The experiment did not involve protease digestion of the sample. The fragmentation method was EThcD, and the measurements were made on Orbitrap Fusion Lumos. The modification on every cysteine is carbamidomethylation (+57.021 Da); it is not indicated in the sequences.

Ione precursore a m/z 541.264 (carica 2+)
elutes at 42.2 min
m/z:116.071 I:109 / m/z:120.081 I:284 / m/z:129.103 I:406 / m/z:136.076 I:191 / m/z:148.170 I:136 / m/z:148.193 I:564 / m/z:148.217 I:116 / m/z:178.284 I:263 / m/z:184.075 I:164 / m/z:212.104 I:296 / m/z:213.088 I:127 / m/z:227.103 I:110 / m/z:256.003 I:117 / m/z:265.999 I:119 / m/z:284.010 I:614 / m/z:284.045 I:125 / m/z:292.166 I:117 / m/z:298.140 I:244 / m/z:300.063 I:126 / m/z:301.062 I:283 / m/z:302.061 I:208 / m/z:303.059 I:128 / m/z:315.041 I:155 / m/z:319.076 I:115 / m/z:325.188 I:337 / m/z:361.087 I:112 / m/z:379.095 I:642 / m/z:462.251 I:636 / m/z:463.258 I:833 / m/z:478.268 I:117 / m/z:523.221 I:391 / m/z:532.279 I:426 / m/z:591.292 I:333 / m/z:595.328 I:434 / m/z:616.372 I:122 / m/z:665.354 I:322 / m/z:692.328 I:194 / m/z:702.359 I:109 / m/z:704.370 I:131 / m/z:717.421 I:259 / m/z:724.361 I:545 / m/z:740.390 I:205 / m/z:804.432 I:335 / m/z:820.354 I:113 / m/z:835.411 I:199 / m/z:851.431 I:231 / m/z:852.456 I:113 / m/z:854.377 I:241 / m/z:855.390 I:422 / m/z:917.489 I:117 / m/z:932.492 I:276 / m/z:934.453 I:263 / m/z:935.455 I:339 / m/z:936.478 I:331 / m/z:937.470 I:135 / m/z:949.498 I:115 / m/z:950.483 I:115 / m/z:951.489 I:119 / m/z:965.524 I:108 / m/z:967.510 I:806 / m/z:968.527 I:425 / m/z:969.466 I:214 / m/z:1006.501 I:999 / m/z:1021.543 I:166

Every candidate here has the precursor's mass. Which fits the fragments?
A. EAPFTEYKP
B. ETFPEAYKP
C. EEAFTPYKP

B, namely ETFPEAYKP. Matched b, y, c and z ion counts: 4 for A, 9 for B and 3 for C.

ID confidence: 0.99
Fragment annotation:
y1: 116.071
immonium F: 120.081
immonium Y: 136.076
b2-H2O: 213.088
int. PEA: 298.140
z4: 462.251
z4+H: 463.258
y4: 478.268
z5: 591.292
c6: 692.328
y6: 704.370
b7-H2O: 820.354
z7: 835.411
y7: 851.431
c7: 855.390
y8-NH3: 935.455
z8+H: 937.470